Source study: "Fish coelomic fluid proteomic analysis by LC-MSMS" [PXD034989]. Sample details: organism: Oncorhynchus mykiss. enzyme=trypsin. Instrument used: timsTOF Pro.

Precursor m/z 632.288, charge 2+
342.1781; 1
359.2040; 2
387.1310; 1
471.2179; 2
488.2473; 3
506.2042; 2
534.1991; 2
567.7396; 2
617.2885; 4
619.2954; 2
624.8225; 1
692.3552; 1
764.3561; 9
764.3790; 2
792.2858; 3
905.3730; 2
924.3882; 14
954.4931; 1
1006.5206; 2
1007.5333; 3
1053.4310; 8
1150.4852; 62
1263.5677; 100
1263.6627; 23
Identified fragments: 342.1781 [y3-NH3]; 359.2040 [y3]; 387.1310 [int PEC(+57.02)]; 471.2179 [y4-NH3]; 488.2473 [y4]; 534.1991 [int PEC(+57.02)F]; 617.2885 [y5]; 764.3561 [y6]; 792.2858 [int PEC(+57.02)FEE]; 905.3730 [b7]; 924.3882 [y7]; 1053.4310 [y8]; 1150.4852 [y9]; 1263.5677 [precursor]
Candidates:
* IPEC(+57.02)FEEPSR: 0.99
Mods: carbamidomethylation on C4 | Theoretical neutral mass: 1262.5601 Da | Matched intensity: 85% | Precursor neutral mass: 1262.561 Da